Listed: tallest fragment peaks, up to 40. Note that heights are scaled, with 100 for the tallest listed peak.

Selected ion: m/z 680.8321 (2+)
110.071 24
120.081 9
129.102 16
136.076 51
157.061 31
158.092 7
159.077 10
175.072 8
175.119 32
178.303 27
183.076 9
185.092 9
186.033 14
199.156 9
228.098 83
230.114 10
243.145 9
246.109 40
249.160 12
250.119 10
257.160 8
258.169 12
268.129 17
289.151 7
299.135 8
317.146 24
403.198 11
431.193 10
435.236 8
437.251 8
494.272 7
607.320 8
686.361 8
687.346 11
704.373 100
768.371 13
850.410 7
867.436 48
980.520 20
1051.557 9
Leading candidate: SSAALYPSM(ox)YVR (prob. 99%)
Calculated mass: 1359.6493 Da; Cleavages seen: 6 of 11; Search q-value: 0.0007; Measured neutral mass: 1359.650 Da
Interpreted peaks:
704.37	y6-CH4SO
228.10	b3-H2O
136.08	imm(Y)
867.44	y7-CH4SO
246.11	b3
175.12	y1
157.06	b2-H2O
317.15	b4
980.52	y8-CH4SO
768.37	y6
159.08	int. SA
230.11	int. SAA
1051.56	y9-CH4SO
185.09	int. PS
607.32	y5-CH4SO
437.25	y3
299.14	b4-H2O
175.07	b2
257.16	y2-NH3
289.15	a4
158.09	y1-NH3

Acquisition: The sample is from Scylla paramamosain. The digest was prepared with trypsin. Instrument = Orbitrap Fusion Lumos; fragmentation = HCD.